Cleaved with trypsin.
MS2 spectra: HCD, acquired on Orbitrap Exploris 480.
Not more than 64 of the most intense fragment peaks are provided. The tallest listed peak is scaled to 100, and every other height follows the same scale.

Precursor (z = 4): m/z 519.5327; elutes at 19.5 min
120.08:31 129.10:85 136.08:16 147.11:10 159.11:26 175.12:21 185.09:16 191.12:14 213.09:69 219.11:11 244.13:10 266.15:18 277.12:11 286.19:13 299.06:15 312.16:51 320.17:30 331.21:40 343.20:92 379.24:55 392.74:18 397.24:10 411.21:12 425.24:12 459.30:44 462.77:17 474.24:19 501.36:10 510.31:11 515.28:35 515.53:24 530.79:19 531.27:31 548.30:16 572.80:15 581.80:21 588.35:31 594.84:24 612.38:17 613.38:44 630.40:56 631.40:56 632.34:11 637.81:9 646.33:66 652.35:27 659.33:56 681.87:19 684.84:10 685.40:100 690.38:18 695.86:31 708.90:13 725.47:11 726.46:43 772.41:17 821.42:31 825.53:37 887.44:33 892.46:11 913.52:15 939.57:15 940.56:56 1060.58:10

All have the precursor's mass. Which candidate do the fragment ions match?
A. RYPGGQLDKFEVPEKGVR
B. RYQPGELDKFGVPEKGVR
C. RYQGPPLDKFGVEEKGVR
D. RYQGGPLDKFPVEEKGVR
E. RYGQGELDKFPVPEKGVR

RYPGGQLDKFEVPEKGVR, option A. Matched ions (b and y): 21 for A, 10 for B, 6 for C, 15 for D and 10 for E.

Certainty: 99%
Peaks accounted for:
F immonium	120.08
Y immonium	136.08
y1	175.12
int. DK	244.13
int. FE	277.12
b2	320.17
y3	331.21
y6++	343.20
y7++	392.74
y4	459.30
p-NH3++++	515.28
p-NH3++++ isotope	515.53
y9++	530.79
b5	531.27
b10-H2O++	572.80
b10++	581.80
y5	588.35
y10++	594.84
b11-NH3++	637.81
b11++	646.33
y11++	652.35
b6	659.33
y6	685.40
b12++	695.86
y12++	708.90
b7	772.41
b8	887.44
b16-H2O++	892.46
y8	913.52
y9	1060.58